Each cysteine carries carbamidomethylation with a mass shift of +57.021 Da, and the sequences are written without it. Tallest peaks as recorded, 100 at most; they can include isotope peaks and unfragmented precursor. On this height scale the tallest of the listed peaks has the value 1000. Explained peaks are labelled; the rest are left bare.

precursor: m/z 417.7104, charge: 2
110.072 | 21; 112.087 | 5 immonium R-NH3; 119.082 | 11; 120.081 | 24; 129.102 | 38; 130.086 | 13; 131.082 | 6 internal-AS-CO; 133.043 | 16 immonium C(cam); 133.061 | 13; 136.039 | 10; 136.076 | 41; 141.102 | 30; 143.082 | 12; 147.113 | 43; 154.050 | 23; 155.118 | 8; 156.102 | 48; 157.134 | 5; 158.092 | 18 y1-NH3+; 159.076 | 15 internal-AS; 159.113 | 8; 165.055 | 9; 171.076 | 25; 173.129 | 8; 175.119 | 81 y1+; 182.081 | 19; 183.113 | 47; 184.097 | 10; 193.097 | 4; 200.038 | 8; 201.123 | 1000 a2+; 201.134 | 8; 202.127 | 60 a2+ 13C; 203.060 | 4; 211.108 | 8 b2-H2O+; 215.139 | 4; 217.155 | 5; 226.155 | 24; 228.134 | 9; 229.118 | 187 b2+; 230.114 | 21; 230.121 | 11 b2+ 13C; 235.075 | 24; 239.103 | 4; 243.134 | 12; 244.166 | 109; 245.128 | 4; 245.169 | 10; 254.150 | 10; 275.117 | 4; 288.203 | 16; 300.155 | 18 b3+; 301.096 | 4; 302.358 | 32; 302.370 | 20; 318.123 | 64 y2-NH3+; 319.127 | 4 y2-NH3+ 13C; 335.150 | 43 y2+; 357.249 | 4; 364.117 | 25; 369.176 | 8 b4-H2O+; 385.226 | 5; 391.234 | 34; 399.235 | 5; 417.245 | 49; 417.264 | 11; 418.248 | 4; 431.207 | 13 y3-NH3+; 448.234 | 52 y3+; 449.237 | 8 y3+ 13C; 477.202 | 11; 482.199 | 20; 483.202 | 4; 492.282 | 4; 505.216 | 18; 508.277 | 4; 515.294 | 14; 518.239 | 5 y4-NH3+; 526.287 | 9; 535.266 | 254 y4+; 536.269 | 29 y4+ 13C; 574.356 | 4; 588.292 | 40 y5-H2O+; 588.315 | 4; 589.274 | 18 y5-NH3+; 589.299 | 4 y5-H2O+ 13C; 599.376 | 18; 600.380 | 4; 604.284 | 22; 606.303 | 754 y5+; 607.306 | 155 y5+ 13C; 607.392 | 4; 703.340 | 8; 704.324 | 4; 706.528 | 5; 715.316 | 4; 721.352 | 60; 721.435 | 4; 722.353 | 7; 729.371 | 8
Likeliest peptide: DIASICR
Probability correct: 98%
Alternatives: nothing close
Modifications: only the fixed ones
Elemental formula: C33H59N11O12S
Error: -0.3 ppm
Backbone bonds with an ion: 5 of 6
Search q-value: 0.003
Measured neutral mass: 833.406 Da

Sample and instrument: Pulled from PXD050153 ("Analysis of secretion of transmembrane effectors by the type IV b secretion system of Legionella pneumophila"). The sample derives from Legionella pneumophila. For digestion, trypsin was used. Measured on Q Exactive (HCD).